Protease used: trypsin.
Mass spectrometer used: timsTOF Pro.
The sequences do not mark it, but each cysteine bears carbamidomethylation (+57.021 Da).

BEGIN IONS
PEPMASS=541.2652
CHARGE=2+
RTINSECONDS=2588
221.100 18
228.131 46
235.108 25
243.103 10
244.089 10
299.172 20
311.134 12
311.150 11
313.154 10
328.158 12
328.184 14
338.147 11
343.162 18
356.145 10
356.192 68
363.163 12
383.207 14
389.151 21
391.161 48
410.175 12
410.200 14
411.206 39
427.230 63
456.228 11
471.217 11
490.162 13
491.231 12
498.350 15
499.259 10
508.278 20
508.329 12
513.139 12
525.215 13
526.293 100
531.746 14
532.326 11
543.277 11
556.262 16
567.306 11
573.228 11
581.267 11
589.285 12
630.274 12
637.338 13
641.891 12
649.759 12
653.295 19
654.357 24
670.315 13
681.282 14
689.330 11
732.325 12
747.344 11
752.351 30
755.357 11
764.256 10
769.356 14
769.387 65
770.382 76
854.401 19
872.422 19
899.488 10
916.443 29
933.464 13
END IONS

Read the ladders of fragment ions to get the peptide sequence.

A precursor at m/z 541.2652 with charge 2+ means a neutral mass of 1080.516 Da.

b ladder as read from the N-terminus, with a proton (1.007) as the base:
b2 228.131: +227.124 = a gap, perhaps A + R, or L/I + N, or Q + V
b3 356.192: +128.061 = Q
b4 427.230: +71.038 = A
b5 526.293: +99.063 = V
b6 654.357: +128.064 = Q
b7 769.387: +115.030 = D
b8 916.443: +147.056 = F
Remaining mass between the last b ion and MH+ - H2O: 147.07 = F

These steps get as far as [gap 227.124]QAVQDFF, leaving the gaps open.

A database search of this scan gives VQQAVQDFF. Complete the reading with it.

227.124 = VQ (calculated 227.127)
The whole peptide comes to 1080.524 Da, against 1080.516 measured.

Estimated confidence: confident, 99%
Fragment annotation:
  526.29 b5
  356.19 b3
  769.39 b7
  427.23 b4
  391.16 QDF internal
  228.13 b2
  752.35 b7-NH3
  916.44 b8
  654.36 b6
  299.17 QAV internal
  508.28 b5-H2O
  854.40 y7
  343.16 VQD internal
  410.20 b4-NH3
  637.34 b6-NH3
  328.16 QQA internal
  410.18 y3-H2O
  313.15 y2